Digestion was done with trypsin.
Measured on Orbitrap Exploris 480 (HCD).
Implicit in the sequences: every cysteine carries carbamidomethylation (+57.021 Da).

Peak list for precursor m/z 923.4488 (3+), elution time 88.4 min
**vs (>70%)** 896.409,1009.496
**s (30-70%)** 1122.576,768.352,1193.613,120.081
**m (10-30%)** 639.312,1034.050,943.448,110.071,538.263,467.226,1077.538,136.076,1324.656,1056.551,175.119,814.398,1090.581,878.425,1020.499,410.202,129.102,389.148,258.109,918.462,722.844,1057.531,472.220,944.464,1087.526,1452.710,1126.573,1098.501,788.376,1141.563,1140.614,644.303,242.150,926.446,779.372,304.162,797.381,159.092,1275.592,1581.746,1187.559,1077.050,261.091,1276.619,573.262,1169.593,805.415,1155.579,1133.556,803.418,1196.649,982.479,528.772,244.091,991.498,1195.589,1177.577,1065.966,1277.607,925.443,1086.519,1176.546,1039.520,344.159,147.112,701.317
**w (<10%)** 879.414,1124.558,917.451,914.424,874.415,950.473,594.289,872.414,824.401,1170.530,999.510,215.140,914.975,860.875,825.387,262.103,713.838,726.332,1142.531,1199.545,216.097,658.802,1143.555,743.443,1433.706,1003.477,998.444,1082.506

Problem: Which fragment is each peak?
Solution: y1+ +R = 175.12 | y2+ +E = 304.16 | y3+ +Y = 467.23 | y4+ +A = 538.26 | y5+ +T = 639.31 | y6+ +E = 768.35 | y7+ +Q = 896.41 | y8+ +L = 1009.50 | y9+ +L = 1122.58 | y10+ +A = 1193.61 | y11+ +M = 1324.66 | y12+ +Q = 1452.71 | y13+ +E = 1581.75 | b2+ +TN = 216.10 | b3+ +Q = 344.16 | b4+ +Q = 472.22 | b5+ +T = 573.26 | b6+ +A = 644.30 | b7+ +G = 701.32 | b8+ +L = 814.40 | b9+ +E = 943.45 | b11+ +IM = 1187.56 | y8-H2O+ = 991.50 | b8-NH3+ = 797.38 | b9-H2O+ = 925.44 | b10-NH3+ = 1039.52 | b11-NH3+ = 1170.53 | precursor-H2O+++ = 917.45 | internal LQ = 242.15 | internal EQ = 258.11 | internal ME = 261.09 | internal MEQ = 389.15 | Y immonium = 136.08

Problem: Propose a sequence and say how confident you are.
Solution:
* TNQQTAGLEIMEQMALLQETAYER [near certain]